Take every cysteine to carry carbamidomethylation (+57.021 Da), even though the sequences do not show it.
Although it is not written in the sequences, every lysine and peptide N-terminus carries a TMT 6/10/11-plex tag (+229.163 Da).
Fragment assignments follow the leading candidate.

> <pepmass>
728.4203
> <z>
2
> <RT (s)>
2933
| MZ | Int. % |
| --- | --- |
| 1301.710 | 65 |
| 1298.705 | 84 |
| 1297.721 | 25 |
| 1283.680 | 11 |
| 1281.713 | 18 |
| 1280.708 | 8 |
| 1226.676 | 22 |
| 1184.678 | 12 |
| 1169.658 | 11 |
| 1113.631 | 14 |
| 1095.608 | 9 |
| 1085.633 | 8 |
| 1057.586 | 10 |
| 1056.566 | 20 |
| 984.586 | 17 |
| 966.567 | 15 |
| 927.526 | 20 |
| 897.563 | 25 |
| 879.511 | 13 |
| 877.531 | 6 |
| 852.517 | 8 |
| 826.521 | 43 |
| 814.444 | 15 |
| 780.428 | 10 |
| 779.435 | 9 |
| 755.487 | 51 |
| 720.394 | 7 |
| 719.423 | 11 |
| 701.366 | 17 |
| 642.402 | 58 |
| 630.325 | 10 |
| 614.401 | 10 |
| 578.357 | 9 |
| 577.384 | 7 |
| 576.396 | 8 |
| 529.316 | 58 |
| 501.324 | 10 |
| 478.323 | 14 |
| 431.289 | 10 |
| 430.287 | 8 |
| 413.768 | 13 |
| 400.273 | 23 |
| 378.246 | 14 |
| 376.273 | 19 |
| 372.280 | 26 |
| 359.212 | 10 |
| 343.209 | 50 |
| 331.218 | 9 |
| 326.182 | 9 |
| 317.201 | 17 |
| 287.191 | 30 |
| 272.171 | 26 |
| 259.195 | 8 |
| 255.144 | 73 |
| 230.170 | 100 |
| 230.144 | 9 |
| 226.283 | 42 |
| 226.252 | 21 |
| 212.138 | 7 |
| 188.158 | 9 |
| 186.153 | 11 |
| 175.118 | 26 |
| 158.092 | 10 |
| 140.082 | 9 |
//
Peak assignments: 175.118 (y1 +R) | 272.171 (y2 +P) | 343.209 (y3 +A) | 630.325 (y6 +ASE) | 701.366 (y7 +A) | 814.444 (y8 +L) | 927.526 (y9 +L) | 1056.566 (y10 +E) | 1169.658 (y11 +L) | 287.191 (b1 +G) | 400.273 (b2 +L) | 529.316 (b3 +E) | 642.402 (b4 +L) | 755.487 (b5 +L) | 826.521 (b6 +A) | 897.563 (b7 +A) | 984.586 (b8 +S) | 1113.631 (b9 +E) | 1184.678 (b10 +A) | 1281.713 (b11 +P) | 158.092 (y1-NH3) | 255.144 (y2-NH3) | 326.182 (y3-NH3) | 966.567 (b8-H2O) | 1095.608 (b9-H2O) | 259.195 (a1) | 372.280 (a2) | 501.324 (a3) | 1085.633 (a9) | 719.423 (p-H2O^2+) | 230.170 (whole tag)
Best candidate: GLELLAASEAPR
Confidence: very strong
Other contenders: nothing close
Modified residues: only the fixed ones; Theoretical neutral mass: 1454.8296 Da; Precursor error: -2.4 ppm; Matched intensity: 61%; Bonds covered: 11 of 11; Organism: Homo sapiens; Neutral mass: 1454.826 Da; Stretches of unproven order: none

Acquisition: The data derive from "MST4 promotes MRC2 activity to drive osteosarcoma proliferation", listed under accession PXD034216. Sample source (organism): Homo sapiens. Sample details: strain: SaOS-2; material: osteosarcoma cells; tmt mix: MST4 overexpression and empty vector control, three replicates each. Digestion: trypsin. Instrument = Orbitrap Fusion; fragmentation = HCD.